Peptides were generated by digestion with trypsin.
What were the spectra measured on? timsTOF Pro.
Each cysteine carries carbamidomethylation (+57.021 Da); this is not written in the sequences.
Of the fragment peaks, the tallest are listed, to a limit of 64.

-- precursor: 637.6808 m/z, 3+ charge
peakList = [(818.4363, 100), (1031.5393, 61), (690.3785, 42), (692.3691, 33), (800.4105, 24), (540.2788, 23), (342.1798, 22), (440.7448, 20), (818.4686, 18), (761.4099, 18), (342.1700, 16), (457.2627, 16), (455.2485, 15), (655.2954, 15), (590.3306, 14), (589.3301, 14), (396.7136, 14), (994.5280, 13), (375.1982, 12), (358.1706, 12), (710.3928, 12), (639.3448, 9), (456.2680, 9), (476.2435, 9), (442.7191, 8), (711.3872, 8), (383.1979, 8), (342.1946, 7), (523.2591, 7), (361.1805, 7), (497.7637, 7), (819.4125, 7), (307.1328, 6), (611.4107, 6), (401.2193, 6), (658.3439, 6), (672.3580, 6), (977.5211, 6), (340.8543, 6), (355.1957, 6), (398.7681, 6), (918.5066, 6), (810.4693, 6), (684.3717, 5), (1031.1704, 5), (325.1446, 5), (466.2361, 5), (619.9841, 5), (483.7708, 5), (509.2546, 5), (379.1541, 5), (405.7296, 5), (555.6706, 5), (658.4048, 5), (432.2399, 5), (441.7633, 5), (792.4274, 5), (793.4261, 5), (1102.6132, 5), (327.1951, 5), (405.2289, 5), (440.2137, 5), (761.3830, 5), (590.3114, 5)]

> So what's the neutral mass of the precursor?
Neutral mass: 1910.021 Da; formula: (m/z − 1.00728) × 3.

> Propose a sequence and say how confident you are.
1. NQVIPASVAGGVGATLTNGGK [99%]

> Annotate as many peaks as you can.
325.1446 = b3-NH3, 342.1798 = b3, 355.1957 = PASV internal, 358.1706 = y4-NH3, 375.1982 = y4, 476.2435 = y5, 589.3301 = y6, 672.3580 = y7-H2O, 690.3785 = y7, 692.3691 = b7-H2O, 710.3928 = b7, 761.4099 = y8, 792.4274 = b8-NH3, 793.4261 = b8-NH3 iso1, 800.4105 = y9-H2O, 818.4363 = y9, 977.5211 = b11-NH3, 994.5280 = b11, 1031.5393 = y12